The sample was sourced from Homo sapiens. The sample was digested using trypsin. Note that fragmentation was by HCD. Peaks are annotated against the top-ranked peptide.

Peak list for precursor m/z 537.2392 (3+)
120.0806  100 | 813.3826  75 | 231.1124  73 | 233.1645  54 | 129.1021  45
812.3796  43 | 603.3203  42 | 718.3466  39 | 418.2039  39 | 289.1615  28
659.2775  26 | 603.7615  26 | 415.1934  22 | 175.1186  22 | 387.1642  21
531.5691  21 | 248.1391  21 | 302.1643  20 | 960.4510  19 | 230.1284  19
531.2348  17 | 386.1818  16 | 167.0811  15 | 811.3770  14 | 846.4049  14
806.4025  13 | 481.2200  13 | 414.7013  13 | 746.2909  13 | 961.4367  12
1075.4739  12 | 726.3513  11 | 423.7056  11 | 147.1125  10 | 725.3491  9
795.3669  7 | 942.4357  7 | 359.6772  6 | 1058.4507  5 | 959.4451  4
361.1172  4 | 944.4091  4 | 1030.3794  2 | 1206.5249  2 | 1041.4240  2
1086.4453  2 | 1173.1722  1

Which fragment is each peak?
175.1186 [y1 +R], 289.1615 [y2 +N], 418.2039 [y3 +E], 603.3203 [y5 +GK], 302.1643 [y5²⁺], 718.3466 [y6 +D], 359.6772 [y6²⁺], 846.4049 [y7 +Q], 423.7056 [y7²⁺], 961.4367 [y8 +D], 481.2200 [y8²⁺], 1075.4739 [y9 +N], 1206.5249 [y10 +M], 603.7615 [y10²⁺], 414.7013 [y7-H2O²⁺], 415.1934 [y7-NH3²⁺], 944.4091 [y8-NH3], 1058.4507 [y9-NH3], 659.2775 [y11-NH3²⁺], 386.1818 [b3-H2O], 387.1642 [b3-NH3], 746.2909 [b6-H2O], 248.1391 [a2], 531.2348 [p-H2O³⁺], 361.1172 [internal MND], 120.0806 [imm. F], 531.5691 [p-H2O³⁺ isotope]

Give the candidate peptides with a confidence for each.
QFQMNDQDGKENR, probability 99%

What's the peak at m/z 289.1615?
That peak, m/z 289.1615, is y2: the last 2 residues (NR), charge 1+.

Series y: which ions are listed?
y1, y2, y3, y5, y6, y7, y8, y9 and y10.

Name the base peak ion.
You are looking at imm. F at m/z 120.0806, which corresponds to the immonium ion of phenylalanine.